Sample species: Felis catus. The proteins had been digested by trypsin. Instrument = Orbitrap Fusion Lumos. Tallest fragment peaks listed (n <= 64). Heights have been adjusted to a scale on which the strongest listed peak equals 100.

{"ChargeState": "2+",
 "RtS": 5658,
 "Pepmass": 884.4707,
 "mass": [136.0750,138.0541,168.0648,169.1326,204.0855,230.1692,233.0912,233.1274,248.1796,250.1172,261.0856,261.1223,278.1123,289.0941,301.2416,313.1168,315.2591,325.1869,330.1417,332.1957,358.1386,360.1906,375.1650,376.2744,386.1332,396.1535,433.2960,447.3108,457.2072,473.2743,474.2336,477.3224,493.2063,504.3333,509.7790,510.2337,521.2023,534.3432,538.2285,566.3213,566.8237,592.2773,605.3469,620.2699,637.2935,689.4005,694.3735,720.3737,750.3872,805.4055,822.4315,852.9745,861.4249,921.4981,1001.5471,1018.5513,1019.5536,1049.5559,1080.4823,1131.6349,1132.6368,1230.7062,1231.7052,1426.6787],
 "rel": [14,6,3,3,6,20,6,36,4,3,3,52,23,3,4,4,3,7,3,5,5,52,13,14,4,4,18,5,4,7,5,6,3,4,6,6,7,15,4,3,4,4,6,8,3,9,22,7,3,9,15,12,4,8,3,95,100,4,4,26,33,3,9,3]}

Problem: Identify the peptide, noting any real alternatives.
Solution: {"YNPYVLPVQC[+57.0215]TGK[+229.1629]": 0.99}

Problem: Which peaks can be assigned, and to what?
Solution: 136.0750: imm. Y; 230.1692: whole tag; 233.1274: int PY-CO; 250.1172: a2; 261.0856: b2-NH3; 261.1223: int PY; 278.1123: b2; 289.0941: int QC[+57.0215]; 325.1869: int PVQ; 358.1386: b3-NH3; 360.1906: int PYV; 375.1650: b3; 376.2744: y1; 433.2960: y2; 473.2743: int PYVL; 474.2336: int NPYV; 509.7790: y7^2; 510.2337: a4; 521.2023: b4-NH3; 534.3432: y3; 538.2285: b4; 566.3213: y8^2; 620.2699: b5-NH3; 637.2935: b5; 694.3735: y4; 805.4055: y5-NH3; 822.4315: y5; 921.4981: y6; 1018.5513: y7; 1019.5536: y7 13C; 1131.6349: y8; 1132.6368: y8 13C; 1230.7062: y9

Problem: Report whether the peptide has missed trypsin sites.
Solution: No missed cleavages.

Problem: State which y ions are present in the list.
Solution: y1, y2, y3, y4, y5, y6, y7, y8 and y9.

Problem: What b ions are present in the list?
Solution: b2, b3, b4 and b5.